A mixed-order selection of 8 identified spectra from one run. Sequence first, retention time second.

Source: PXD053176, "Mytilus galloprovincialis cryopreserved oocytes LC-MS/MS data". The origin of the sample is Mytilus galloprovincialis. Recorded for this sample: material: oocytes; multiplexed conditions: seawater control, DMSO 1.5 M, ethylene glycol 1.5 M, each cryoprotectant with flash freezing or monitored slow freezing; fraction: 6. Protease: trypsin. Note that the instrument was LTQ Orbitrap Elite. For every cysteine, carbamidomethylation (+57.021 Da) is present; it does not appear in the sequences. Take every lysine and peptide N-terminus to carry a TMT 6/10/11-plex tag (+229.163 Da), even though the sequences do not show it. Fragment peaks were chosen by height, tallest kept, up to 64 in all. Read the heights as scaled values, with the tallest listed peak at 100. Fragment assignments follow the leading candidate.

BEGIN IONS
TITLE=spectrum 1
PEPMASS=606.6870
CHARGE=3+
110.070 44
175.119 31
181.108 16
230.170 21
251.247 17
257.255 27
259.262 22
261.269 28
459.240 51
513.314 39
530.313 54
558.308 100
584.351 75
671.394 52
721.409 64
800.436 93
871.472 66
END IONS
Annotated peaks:
  175.119 y(1)
  513.314 y(5)
  584.351 y(6)
  721.409 y(7)
  459.240 b(2)
  558.308 b(3)
  671.394 b(4)
  800.436 b(5)
  871.472 b(6)
  530.313 a(3)
  110.070 immonium H
  230.170 cleaved tag
What it could be:
1) DNVIEAIIHAAGPIR | 99%
Elution time: 163.3 minutes

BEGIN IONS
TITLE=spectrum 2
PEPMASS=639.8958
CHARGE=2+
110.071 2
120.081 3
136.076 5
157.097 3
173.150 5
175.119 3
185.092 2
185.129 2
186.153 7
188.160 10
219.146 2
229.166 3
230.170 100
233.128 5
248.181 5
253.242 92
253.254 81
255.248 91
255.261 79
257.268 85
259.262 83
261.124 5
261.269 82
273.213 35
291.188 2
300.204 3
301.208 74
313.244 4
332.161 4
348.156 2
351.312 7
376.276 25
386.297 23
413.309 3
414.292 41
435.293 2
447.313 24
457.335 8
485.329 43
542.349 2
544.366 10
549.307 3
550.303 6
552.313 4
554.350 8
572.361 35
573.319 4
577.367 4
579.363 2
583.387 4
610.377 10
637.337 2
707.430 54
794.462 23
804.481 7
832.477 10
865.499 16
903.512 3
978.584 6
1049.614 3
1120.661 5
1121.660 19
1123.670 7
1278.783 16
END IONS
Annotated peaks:
  376.276 y(1)
  447.313 y(2)
  610.377 y(3)
  707.430 y(4)
  794.462 y(5)
  865.499 y(6)
  978.584 y(7)
  301.208 b(1)
  414.292 b(2)
  485.329 b(3)
  572.361 b(4)
  832.477 b(6)
  903.512 b(7)
  554.350 b(4)-H2O
  273.213 a(1)
  386.297 a(2)
  457.335 a(3)
  544.366 a(4)
  804.481 a(6)
  1278.783 parent
  332.161 int PYA
  348.156 int SPY
  136.076 immonium Y
  230.170 cleaved tag
What it could be:
1) AIASPYAK | 99%
Elution time: 89.1 minutes

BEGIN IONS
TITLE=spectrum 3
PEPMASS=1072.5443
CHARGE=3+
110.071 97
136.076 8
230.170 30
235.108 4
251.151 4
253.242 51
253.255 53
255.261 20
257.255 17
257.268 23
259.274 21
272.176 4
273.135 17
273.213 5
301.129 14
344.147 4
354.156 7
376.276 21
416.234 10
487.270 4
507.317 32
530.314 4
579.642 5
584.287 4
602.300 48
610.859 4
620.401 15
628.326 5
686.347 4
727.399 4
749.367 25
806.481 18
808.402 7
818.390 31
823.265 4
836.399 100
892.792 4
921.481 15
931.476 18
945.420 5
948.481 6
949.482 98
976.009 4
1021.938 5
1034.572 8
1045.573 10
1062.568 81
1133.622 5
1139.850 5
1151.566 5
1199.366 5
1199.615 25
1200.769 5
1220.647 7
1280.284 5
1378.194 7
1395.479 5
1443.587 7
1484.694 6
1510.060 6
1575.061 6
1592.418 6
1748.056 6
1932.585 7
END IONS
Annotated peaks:
  376.276 y(1)
  507.317 y(2)
  620.401 y(3)
  806.481 y(4)
  1133.622 y(7)
  416.234 b(2)
  487.270 b(3)
  602.300 b(4)
  749.367 b(5)
  836.399 b(6)
  949.482 b(7)
  1062.568 b(8)
  1199.615 b(9)
  1045.573 y(6)-NH3
  584.287 b(4)-H2O
  818.390 b(6)-H2O
  931.476 b(7)-H2O
  273.213 a(1)
  808.402 a(6)
  1034.572 a(8)
  235.108 int FS
  251.151 int IH
  273.135 int HY-CO
  301.129 int HY
  110.071 immonium H
  136.076 immonium Y
  230.170 cleaved tag
What it could be:
1) ADADFSLIHYAGQVDYSAQQWLMK | 99%
Elution time: 186.8 minutes

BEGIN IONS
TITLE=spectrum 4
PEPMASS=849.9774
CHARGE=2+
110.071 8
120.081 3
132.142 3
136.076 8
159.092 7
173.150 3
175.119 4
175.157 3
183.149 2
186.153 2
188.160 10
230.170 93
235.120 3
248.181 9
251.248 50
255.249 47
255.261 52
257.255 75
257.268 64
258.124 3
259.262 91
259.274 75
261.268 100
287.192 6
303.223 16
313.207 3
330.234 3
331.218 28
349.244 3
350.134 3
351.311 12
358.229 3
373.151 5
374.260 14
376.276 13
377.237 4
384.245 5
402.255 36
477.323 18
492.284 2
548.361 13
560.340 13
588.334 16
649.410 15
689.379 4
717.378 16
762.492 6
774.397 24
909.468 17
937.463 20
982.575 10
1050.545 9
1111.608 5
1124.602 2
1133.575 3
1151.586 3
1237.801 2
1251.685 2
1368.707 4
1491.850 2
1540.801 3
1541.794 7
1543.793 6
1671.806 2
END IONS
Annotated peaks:
  376.276 y(1)
  477.323 y(2)
  548.361 y(3)
  649.410 y(4)
  762.492 y(5)
  982.575 y(7)
  331.218 b(1)
  402.255 b(2)
  588.334 b(3)
  717.378 b(4)
  774.397 b(5)
  937.463 b(6)
  1050.545 b(7)
  1151.586 b(8)
  384.245 b(2)-H2O
  1133.575 b(8)-H2O
  303.223 a(1)
  374.260 a(2)
  560.340 a(3)
  689.379 a(4)
  909.468 a(6)
  350.134 int EGY
  373.151 int WEG
  136.076 immonium Y
  159.092 immonium W
  230.170 cleaved tag
What it could be:
1) TAWEGYLTATK | 99%
Elution time: 132.3 minutes

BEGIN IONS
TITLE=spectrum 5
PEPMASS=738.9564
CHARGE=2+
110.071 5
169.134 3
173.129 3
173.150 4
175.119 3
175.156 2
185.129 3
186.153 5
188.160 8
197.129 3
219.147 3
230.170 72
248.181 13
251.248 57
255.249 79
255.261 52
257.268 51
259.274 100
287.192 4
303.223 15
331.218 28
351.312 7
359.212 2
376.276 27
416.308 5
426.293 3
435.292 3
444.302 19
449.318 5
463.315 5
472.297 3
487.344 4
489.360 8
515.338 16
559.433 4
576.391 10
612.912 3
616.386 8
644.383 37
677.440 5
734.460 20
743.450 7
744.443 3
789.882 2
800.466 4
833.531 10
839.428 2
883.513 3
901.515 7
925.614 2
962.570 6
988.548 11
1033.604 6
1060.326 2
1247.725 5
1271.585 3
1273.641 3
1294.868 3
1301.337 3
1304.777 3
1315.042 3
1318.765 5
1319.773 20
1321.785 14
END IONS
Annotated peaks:
  376.276 y(1)
  489.360 y(2)
  576.391 y(3)
  677.440 y(4)
  734.460 y(5)
  833.531 y(6)
  962.570 y(7)
  1033.604 y(8)
  331.218 b(1)
  444.302 b(2)
  515.338 b(3)
  644.383 b(4)
  743.450 b(5)
  800.466 b(6)
  901.515 b(7)
  988.548 b(8)
  426.293 b(2)-H2O
  883.513 b(7)-H2O
  303.223 a(1)
  416.308 a(2)
  487.344 a(3)
  616.386 a(4)
  230.170 cleaved tag
What it could be:
1) TLAEVGTSIK | 99%
Elution time: 108.6 minutes

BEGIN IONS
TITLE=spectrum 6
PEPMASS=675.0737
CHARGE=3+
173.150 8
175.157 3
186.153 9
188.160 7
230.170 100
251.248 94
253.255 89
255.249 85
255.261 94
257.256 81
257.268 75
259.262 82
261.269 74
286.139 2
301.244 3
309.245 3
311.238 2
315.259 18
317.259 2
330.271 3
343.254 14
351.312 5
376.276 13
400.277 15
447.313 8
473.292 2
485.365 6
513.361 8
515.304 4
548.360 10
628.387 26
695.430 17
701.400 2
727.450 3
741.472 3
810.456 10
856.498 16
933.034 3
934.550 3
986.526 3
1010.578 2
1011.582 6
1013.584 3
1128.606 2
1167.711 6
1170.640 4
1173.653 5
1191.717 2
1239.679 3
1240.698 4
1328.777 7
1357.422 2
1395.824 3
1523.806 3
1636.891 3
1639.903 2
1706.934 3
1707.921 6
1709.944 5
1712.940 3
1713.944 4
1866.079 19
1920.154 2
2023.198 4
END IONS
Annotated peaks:
  376.276 y(1)
  447.313 y(2)
  548.360 y(3)
  695.430 y(4)
  810.456 y(5)
  1167.711 y(6)
  1395.824 y(8)
  343.254 b(1)
  400.277 b(2)
  513.361 b(3)
  628.387 b(4)
  741.472 b(5)
  856.498 b(6)
  1328.777 b(8)
  315.259 a(1)
  485.365 a(3)
  2023.198 parent
  230.170 cleaved tag
What it could be:
1) LGIDLDKDFTAK | 99%
Elution time: 135.8 minutes

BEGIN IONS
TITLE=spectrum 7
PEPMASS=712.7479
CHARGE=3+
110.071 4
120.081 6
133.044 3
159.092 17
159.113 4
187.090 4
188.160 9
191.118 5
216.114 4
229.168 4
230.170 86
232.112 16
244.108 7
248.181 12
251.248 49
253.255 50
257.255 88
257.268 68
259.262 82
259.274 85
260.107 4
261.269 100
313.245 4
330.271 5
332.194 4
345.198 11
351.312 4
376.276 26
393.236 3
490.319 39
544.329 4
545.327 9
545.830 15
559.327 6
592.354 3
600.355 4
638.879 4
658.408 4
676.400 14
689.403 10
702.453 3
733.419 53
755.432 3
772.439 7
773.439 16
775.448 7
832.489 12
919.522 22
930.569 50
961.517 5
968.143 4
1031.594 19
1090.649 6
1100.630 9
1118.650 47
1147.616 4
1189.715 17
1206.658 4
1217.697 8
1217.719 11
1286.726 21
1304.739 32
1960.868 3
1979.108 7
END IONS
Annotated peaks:
  376.276 y(1)
  490.319 y(2)
  676.400 y(3)
  733.419 y(4)
  832.489 y(5)
  919.522 y(6)
  1206.658 y(9)
  345.198 b(1)
  702.453 b(2)
  930.569 b(4)
  1118.650 b(6)
  1217.719 b(7)
  1304.739 b(8)
  1100.630 b(6)-H2O
  600.355 b(7)-H2O^2
  1286.726 b(8)-H2O
  1090.649 a(6)
  1189.715 a(7)
  159.092 immonium W
  230.170 cleaved tag
What it could be:
1) DKLDTSVSVGWNK | 99%
Elution time: 114.4 minutes

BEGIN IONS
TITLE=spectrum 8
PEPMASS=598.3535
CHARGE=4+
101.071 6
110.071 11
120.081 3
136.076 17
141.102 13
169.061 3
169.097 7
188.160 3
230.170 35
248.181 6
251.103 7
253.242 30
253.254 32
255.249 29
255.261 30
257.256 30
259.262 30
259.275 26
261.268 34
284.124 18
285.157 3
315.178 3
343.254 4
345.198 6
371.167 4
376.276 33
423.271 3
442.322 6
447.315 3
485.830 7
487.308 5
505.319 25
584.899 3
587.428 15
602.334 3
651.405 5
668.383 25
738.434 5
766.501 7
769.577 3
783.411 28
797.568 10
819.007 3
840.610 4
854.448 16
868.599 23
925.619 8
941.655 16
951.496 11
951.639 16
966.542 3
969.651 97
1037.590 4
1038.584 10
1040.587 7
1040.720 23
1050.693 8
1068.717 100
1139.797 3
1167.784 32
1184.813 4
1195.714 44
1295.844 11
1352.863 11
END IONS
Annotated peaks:
  376.276 y(1)
  505.319 y(2)
  668.383 y(3)
  783.411 y(4)
  854.448 y(5)
  951.496 y(6)
  587.428 b(1)
  797.568 b(3)
  868.599 b(4)
  969.651 b(5)
  1068.717 b(6)
  1167.784 b(7)
  1295.844 b(8)
  1352.863 b(9)
  487.308 y(2)-H2O
  951.639 b(5)-H2O
  769.577 a(3)
  840.610 a(4)
  941.655 a(5)
  1040.720 a(6)
  1139.797 a(7)
  141.102 int PA-CO
  169.097 int PA
  284.124 int PAD
  285.157 int VQG
  101.071 immonium Q
  136.076 immonium Y
  230.170 cleaved tag
What it could be:
1) KPIATVVQGSPADYEK | 99%
Elution time: 104.9 minutes